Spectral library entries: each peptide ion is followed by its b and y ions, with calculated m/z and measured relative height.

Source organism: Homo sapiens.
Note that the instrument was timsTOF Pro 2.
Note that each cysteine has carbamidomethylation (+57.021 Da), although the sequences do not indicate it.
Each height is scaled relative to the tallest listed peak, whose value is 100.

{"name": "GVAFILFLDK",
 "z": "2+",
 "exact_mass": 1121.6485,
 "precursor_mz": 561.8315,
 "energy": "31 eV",
 "peakList": {"262.1397": [61, "y2"], "375.2027": [53, "b4"], "522.2922": [75, "y4"], "635.3763": [68, "y5"], "748.4392": [66, "b7"], "748.4603": [49, "y6"], "895.5287": [75, "y7"], "966.5659": [100, "y8"]}}

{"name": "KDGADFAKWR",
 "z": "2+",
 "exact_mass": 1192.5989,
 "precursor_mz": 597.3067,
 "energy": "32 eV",
 "peakList": {"361.1983": [49, "y2"], "489.2932": [54, "y3"], "560.3303": [53, "y4"], "707.3987": [13, "y5"], "822.4257": [28, "y6"], "833.4152": [42, "b8"], "893.4628": [44, "y7"], "950.4843": [14, "y8"], "1019.4945": [58, "b9"], "1065.5112": [100, "y9"]}}

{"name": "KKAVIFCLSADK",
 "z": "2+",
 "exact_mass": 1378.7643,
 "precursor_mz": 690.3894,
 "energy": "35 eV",
 "peakList": {"333.1768": [85, "y3"], "420.2089": [63, "y4"], "427.3027": [58, "b4"], "533.2930": [100, "y5"], "540.3868": [72, "b5"], "693.3236": [51, "y6"], "840.3920": [61, "y7"], "847.4858": [34, "b7"], "953.4761": [83, "y8"], "960.5699": [44, "b8"], "1047.6019": [38, "b9"], "1052.5444": [34, "y9"], "1118.6390": [30, "b10"], "1123.5817": [80, "y10"], "1233.6660": [78, "b11"], "1251.6765": [27, "y11"]}}

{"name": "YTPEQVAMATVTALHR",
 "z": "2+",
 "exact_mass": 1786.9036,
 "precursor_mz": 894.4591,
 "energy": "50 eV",
 "peakList": {"312.1779": [44, "y2"], "496.2990": [34, "y4"], "597.3467": [73, "y5"], "619.2722": [35, "b5"], "696.4152": [39, "y6"], "718.3406": [41, "b6"], "789.3777": [32, "b7"], "797.4628": [79, "y7"], "868.4999": [91, "y8"], "991.4553": [50, "b9"], "999.5404": [100, "y9"], "1070.5775": [67, "y10"], "1092.5031": [44, "b10"], "1169.6460": [41, "y11"], "1297.7045": [31, "y12"], "1426.7471": [6, "y13"]}}